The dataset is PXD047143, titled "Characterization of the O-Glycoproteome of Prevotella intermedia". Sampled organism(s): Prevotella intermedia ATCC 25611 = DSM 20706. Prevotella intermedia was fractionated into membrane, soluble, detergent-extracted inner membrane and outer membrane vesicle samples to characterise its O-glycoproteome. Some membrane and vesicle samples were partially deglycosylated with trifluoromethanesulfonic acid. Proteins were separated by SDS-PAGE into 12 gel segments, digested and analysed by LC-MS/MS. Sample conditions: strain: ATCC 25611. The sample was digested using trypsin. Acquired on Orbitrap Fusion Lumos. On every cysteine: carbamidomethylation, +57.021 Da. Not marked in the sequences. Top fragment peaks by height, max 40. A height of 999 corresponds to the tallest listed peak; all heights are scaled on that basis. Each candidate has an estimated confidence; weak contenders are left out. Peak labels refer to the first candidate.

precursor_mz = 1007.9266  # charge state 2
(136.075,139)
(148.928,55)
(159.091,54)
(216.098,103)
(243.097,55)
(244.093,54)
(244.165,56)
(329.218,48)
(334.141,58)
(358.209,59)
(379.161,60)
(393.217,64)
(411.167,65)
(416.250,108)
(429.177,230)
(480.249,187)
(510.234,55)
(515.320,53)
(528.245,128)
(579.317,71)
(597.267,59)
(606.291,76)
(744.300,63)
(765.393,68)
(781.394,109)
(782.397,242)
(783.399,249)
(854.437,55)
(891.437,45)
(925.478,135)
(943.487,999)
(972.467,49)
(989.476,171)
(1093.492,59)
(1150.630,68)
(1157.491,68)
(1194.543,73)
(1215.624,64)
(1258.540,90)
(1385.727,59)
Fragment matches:
244.165 → y2
358.209 → y3
606.291 → y5
1157.491 → y9
1258.540 → y10
216.098 → b3
379.161 → b4
891.437 → y7-CH4SO
1093.492 → y9-CH4SO
1194.543 → y10-CH4SO
136.075 → imm Y
159.091 → imm W
Match: SGAYTNYTSDYWTM[Oxidation]NPK
P(correct): 0.90
Monoisotopic mass: 2013.8415 Da
Matched intensity: 20%
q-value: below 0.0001
Order not fixed by the main ion series: S1-A3, T5-Y7, S9-W12, T13-M14, P16-K17